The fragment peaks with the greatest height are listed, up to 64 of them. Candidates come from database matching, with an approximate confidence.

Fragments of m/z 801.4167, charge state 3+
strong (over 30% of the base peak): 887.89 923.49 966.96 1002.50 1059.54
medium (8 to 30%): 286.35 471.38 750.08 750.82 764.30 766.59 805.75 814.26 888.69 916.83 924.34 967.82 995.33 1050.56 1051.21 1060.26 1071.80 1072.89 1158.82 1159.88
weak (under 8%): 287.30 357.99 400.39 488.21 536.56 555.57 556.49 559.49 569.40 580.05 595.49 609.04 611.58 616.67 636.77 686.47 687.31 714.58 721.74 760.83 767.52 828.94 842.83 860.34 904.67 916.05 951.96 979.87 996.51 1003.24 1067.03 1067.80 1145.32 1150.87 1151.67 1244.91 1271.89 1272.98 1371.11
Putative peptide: LD[+57.0215]NASAFQGAVISPHYDSLLVK (65%) / [+57.0215]-LDNASAFQGAVISPHYDSLLVK (20%)
Positional isomers that this scan does not fully resolve.
Protein match: Pyruvate carboxylase, mitochondrial (PC, P11498); Location: 407-428
Fragment matches (first sequence):
* 286.35 = b2
* 400.39 = b3
* 471.38 = b4
* 536.56 = y9(2+)
* 559.49 = y5
* 580.05 = y10(2+)
* 636.77 = y11(2+)
* 721.74 = y13(2+)
* 750.08 = y14(2+)
* 814.26 = y15(2+)
* 887.89 = y16(2+)
* 904.67 = b8
* 923.49 = y17(2+)
* 966.96 = y18(2+)
* 1002.50 = y19(2+)
* 1059.54 = y20(2+)
* 1071.80 = y9
* 1072.89 = y9 isotope
* 1145.32 = y21(2+)
* 1158.82 = y10
* 1159.88 = y10 isotope
* 1244.91 = b12
* 1271.89 = y11
* 1371.11 = y12

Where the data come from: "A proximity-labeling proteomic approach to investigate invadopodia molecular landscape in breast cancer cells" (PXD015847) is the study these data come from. The sample is from Homo sapiens. Sample details: strain: MDA-MB-231; material: cells; extract: avidin pulldown of biotinylated proteins. Proteins were proteolysed with trypsin. The instrument used was LTQ Orbitrap Velos. Fragment m/z values are accurate only to about 0.5.